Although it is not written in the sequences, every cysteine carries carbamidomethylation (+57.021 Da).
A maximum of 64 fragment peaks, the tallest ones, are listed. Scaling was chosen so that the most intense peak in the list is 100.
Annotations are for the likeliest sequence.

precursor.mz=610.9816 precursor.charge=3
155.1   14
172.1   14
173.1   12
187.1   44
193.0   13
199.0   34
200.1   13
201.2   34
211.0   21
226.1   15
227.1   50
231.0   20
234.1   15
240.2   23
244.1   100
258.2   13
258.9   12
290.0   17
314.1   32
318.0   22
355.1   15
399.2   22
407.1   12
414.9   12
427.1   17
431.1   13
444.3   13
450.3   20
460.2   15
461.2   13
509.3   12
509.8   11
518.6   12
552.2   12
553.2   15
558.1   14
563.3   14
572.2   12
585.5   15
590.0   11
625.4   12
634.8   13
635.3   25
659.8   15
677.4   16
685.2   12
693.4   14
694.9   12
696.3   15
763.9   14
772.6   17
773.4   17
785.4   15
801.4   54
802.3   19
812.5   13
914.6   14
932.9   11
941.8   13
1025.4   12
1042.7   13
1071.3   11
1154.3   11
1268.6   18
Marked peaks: {"244.1": "y2 +PK", "801.4": "y7", "914.6": "y8 +L", "1042.7": "y9 +K", "1268.6": "y11 +PE", "635.3": "y11++", "172.1": "b2 +NG", "563.3": "b5 +YDL", "227.1": "y2-NH3", "318.0": "b3-NH3", "785.4": "b14-H2O++", "450.3": "b8-H2O++ or b4", "802.3": "y7 isotope"}
Best hit: NGYDLPEKLPESLMPK - 0.99
Calculated mass: 1829.9233 Da
Error: -0.2 ppm
Share of listed intensity explained: 32%
Neutral mass: 1829.923 Da

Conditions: Species of origin: Homo sapiens. Proteins were subjected to digestion with trypsin. Instrument: Orbitrap Fusion Lumos; fragmentation: HCD. The fragment scans are low resolution (about ±0.5 m/z).